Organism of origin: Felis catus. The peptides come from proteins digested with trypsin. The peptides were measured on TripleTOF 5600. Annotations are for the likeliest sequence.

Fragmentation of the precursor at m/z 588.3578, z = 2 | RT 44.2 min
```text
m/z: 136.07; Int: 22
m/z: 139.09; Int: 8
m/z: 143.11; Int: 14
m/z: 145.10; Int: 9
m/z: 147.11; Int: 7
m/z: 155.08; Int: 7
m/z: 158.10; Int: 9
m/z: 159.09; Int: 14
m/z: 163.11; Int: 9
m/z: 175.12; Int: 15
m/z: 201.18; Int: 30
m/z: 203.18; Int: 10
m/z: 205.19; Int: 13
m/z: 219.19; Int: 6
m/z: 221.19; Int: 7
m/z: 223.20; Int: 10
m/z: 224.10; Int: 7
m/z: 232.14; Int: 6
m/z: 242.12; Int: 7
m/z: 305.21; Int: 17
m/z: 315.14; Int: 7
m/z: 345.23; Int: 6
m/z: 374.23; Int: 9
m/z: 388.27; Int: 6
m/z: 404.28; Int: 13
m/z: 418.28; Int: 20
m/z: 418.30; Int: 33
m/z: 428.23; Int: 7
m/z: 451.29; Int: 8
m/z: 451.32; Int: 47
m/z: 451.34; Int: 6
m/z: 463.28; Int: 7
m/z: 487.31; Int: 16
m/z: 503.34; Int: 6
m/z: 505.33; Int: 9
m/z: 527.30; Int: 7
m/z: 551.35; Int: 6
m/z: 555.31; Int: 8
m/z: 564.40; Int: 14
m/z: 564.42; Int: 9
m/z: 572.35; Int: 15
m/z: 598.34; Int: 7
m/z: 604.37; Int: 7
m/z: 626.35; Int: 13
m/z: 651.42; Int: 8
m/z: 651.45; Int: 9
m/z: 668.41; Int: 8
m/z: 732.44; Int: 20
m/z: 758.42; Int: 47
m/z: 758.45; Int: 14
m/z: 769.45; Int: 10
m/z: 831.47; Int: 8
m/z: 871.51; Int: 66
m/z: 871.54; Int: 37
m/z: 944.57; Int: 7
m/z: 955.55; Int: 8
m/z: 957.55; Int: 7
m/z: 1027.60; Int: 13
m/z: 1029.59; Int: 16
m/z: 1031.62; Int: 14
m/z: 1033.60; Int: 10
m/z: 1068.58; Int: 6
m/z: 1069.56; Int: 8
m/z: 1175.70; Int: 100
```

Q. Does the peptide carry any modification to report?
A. Yes. Present: an iTRAQ 8-plex tag on the N-terminus.

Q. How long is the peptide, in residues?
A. The peptide is 7 residues long.

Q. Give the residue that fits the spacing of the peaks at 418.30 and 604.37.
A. Gap 186.07: tryptophan (W), residue mass 186.08.

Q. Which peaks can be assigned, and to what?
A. 158.10 y1-NH3+; 159.09 W immonium; 175.12 y1+; 232.14 y2+; 305.21 intact tag; 345.23 y3+; 418.30 b1+; 572.35 y5+; 604.37 b2+; 732.44 b3+; 758.42 y6+; 944.57 b5+

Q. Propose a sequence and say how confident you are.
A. [iTRAQ8plex]-LWQVLGR
How sure: confident, 99%

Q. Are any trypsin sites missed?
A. No missed sites.

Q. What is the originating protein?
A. Tripartite motif containing 14 (TRIM14, A0ABI7WSX4), residues 316 to 322.